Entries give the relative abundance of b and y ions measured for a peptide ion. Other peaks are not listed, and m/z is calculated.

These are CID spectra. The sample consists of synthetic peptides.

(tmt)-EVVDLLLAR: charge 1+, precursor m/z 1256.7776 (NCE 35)
359.240 (2) = y3; 458.281 (6) = b2; 472.324 (2) = y4; 557.350 (7) = b3; 585.408 (89) = y5; 672.377 (51) = b4; 700.435 (4) = y6; 785.461 (46) = b5;
799.504 (2) = y7; 898.545 (100) = b6; 1011.629 (57) = b7; 1082.666 (44) = b8

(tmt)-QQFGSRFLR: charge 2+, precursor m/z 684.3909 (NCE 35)
358.229 (23) = b1; 435.271 (23) = y3; 467.259 (31) = b6(2+); 486.287 (31) = b2; 540.793 (15) = b7(2+); 591.373 (8) = y4; 597.335 (100) = b8(2+); 633.356 (38) = b3;
690.377 (8) = b4; 735.426 (15) = y6; 777.409 (15) = b5; 882.494 (8) = y7; 933.510 (15) = b6; 1010.553 (15) = y8; 1080.579 (8) = b7; 1193.663 (62) = b8

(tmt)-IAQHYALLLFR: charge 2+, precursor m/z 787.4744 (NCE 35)
322.187 (6) = y2; 343.254 (37) = b1; 414.291 (29) = b2; 421.740 (23) = b5(2+); 435.271 (6) = y3; 457.258 (66) = b6(2+); 513.800 (100) = b7(2+); 516.803 (6) = y8(2+);
542.350 (43) = b3; 548.355 (14) = y4; 570.342 (40) = b8(2+); 616.351 (43) = y10(2+); 626.884 (14) = b9(2+); 661.440 (14) = y5; 679.409 (37) = b4; 700.419 (6) = b10(2+);
732.477 (34) = y6; 842.472 (20) = b5; 895.540 (46) = y7; 913.509 (29) = b6; 1026.593 (26) = b7; 1032.599 (63) = y8; 1139.677 (23) = b8; 1160.657 (40) = y9;
1231.695 (94) = y10; 1252.761 (17) = b9; 1399.830 (14) = b10

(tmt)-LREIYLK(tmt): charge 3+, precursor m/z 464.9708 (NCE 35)
188.642 (2) = y1(2+); 245.184 (3) = y2(2+); 250.181 (24) = b2(2+); 314.703 (49) = b3(2+); 326.715 (3) = y3(2+); 343.254 (5) = b1; 371.245 (18) = b4(2+); 376.276 (98) = y1;
447.779 (1) = y5(2+); 452.776 (29) = b5(2+); 489.360 (100) = y2; 499.355 (1) = b2; 509.318 (27) = b6(2+); 525.829 (7) = y6(2+); 628.398 (1) = b3; 652.423 (42) = y3;
741.482 (2) = b4; 765.507 (19) = y4; 894.550 (3) = y5; 904.545 (5) = b5; 1017.629 (5) = b6

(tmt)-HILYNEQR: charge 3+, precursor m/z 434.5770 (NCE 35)
175.119 (3) = y1; 184.118 (1) = b1(2+); 240.660 (13) = b2(2+); 273.635 (3) = y4(2+); 297.202 (53) = b3(2+); 303.178 (34) = y2; 355.167 (21) = y5(2+); 367.229 (52) = b1;
378.734 (18) = b4(2+); 411.709 (14) = y6(2+); 468.251 (6) = y7(2+); 480.313 (100) = b2; 500.277 (22) = b6(2+); 546.263 (58) = y4; 564.306 (3) = b7(2+); 593.397 (48) = b3;
709.326 (95) = y5; 756.461 (6) = b4; 822.410 (8) = y6

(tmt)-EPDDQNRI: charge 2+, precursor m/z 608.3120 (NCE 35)
288.203 (2) = y2; 323.169 (1) = y5(2+); 359.213 (42) = b1; 380.683 (1) = y6(2+); 402.246 (4) = y3; 456.266 (3) = b2; 530.305 (97) = y4; 542.765 (41) = b7(2+);
571.292 (100) = b3; 645.331 (66) = y5; 686.319 (92) = b4; 760.358 (3) = y6; 814.378 (11) = b5; 857.411 (48) = y7; 928.421 (7) = b6

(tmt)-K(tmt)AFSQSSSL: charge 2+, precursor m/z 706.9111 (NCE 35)
219.134 (1) = y2; 446.786 (8) = b4(2+); 510.816 (48) = b5(2+); 521.257 (1) = y5; 554.332 (66) = b6(2+); 587.428 (17) = b1; 597.848 (100) = b7(2+); 608.289 (2) = y6;
641.364 (99) = b8(2+); 658.465 (7) = b2; 805.534 (14) = b3; 826.394 (1) = y8; 892.566 (8) = b4; 1020.624 (12) = b5; 1107.656 (5) = b6; 1194.688 (2) = b7

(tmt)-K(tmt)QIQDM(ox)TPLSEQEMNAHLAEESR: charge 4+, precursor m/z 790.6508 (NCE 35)
262.151 (22) = y2; 358.247 (6) = b2(2+); 391.194 (11) = y3; 414.789 (11) = b3(2+); 421.212 (11) = y7(2+); 456.730 (6) = y8(2+); 478.818 (17) = b4(2+); 520.236 (17) = y4;
536.332 (67) = b5(2+); 579.272 (17) = y10(2+); 581.937 (6) = y15(3+); 587.428 (11) = b1; 591.273 (50) = y5; 609.849 (17) = b6(2+); 614.288 (11) = y16(3+); 643.793 (6) = y11(2+);
660.373 (50) = b7(2+); 696.982 (6) = y18(3+); 704.357 (67) = y6; 707.823 (6) = y12(2+); 708.900 (11) = b8(2+); 715.487 (17) = b2; 735.325 (17) = y19(3+); 765.442 (44) = b9(2+);
772.344 (39) = y13(2+); 808.958 (22) = b10(2+); 815.706 (11) = y21(3+); 815.860 (11) = y14(2+); 819.415 (50) = b17(3+); 828.571 (11) = b3; 841.416 (67) = y7; 857.110 (61) = b18(3+);
858.392 (39) = y22(3+); 872.402 (6) = y15(2+); 873.479 (28) = b11(2+); 880.789 (28) = b19(3+); 912.453 (33) = y8; 920.928 (28) = y16(2+); 923.803 (39) = b20(3+); 937.508 (17) = b12(2+);
956.629 (11) = b4; 966.817 (100) = b21(3+); 971.452 (11) = y17(2+); 995.828 (11) = b22(3+); 1002.030 (39) = b13(2+); 1026.496 (28) = y9; 1044.970 (6) = y18(2+); 1067.550 (11) = b14(2+);
1071.656 (17) = b5; 1102.483 (6) = y19(2+); 1124.571 (17) = b15(2+); 1157.537 (17) = y10; 1160.090 (22) = b16(2+); 1286.579 (6) = y11; 1319.739 (6) = b7

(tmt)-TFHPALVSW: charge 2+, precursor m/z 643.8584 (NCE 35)
205.097 (2) = y1; 292.129 (5) = y2; 331.218 (2) = b1; 356.703 (4) = b4(2+); 391.198 (2) = y3; 392.221 (40) = b5(2+); 448.763 (100) = b6(2+); 478.286 (3) = b2;
498.297 (81) = b7(2+); 504.282 (2) = y4; 541.813 (36) = b8(2+); 615.345 (40) = b3; 672.372 (14) = y6; 783.435 (7) = b5; 896.519 (7) = b6; 995.588 (7) = b7

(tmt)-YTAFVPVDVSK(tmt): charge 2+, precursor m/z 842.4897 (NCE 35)
376.276 (8) = y1; 393.234 (8) = b1; 463.308 (8) = y2; 494.281 (9) = b2; 562.376 (34) = y3; 565.318 (16) = b3; 677.403 (6) = y4; 712.387 (53) = b4;
776.472 (4) = y5; 811.455 (89) = b5; 873.524 (100) = y6; 972.593 (18) = y7; 1007.576 (3) = b7; 1119.661 (13) = y8; 1122.603 (18) = b8; 1190.698 (8) = y9;
1221.672 (2) = b9; 1291.746 (12) = y10; 1308.704 (2) = b10

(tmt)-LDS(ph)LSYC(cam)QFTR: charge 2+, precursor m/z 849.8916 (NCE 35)
276.167 (1) = y2; 343.254 (17) = b1; 356.166 (2) = y5(2+); 423.235 (6) = y3; 437.697 (2) = y6(2+); 458.281 (100) = b2; 551.294 (10) = y4; 621.255 (6) = y9(2+);
625.280 (5) = b3; 678.768 (4) = y10(2+); 711.324 (29) = y5; 738.364 (2) = b4; 825.396 (17) = b5; 874.388 (31) = y6; 961.420 (46) = y7; 988.459 (4) = b6;
1074.504 (83) = y8; 1148.490 (7) = b7; 1241.502 (49) = y9; 1276.548 (8) = b8; 1356.529 (5) = y10; 1423.617 (5) = b9; 1524.664 (4) = b10